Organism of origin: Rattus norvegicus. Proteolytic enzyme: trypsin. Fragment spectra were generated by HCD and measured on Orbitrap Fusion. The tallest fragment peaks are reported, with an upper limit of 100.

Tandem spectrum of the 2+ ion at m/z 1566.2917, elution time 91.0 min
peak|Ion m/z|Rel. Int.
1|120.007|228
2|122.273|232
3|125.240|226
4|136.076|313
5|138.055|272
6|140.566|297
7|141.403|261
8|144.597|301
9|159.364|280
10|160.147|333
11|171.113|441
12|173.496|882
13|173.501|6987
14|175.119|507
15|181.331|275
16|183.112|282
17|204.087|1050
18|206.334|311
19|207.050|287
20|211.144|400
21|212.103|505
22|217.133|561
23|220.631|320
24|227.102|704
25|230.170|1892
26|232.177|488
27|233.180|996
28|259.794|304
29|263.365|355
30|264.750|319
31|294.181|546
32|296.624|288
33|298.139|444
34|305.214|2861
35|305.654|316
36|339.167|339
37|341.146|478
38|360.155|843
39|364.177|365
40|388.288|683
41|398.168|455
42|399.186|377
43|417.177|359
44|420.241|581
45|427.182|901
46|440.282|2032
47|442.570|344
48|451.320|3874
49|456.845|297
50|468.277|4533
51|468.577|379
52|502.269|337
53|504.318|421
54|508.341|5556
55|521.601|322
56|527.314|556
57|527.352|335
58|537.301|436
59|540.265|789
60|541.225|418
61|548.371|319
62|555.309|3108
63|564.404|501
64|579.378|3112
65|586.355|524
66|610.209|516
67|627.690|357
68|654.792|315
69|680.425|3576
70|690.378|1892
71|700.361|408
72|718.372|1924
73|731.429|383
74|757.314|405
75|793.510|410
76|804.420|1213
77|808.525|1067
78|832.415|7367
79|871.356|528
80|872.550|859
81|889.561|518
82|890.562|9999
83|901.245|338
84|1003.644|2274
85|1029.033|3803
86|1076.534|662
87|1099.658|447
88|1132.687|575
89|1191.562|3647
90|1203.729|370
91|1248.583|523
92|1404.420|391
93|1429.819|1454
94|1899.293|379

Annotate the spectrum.
451.320: y(1)
508.341: y(2)
579.378: y(3)
680.425: y(4)
793.510: y(5)
890.562: y(6)
1003.644: y(7)
1132.687: y(8)
1203.729: y(9)
1429.819: y(11)
468.277: b(1)
555.309: b(2)
718.372: b(3)
832.415: b(4)
1076.534: b(6)
1191.562: b(7)
1248.583: b(8)
872.550: y(6)-H2O
537.301: b(2)-H2O
700.361: b(3)-H2O
440.282: a(1)
527.314: a(2)
690.378: a(3)
804.420: a(4)
211.144: internal-LP
212.103: internal-NP
227.102: internal-PE
298.139: internal-PEA
341.146: internal-PNE
360.155: internal-PFD
398.168: internal-GPNE
417.177: internal-PFDG
427.182: internal-PEAE
540.265: internal-PEAEL
136.076: Y immonium
305.214: cleaved tag

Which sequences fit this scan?
[+304.2071]-YSYNPFDGPNENPEAELPLTAGK[+304.2071]
Estimated probability: 99%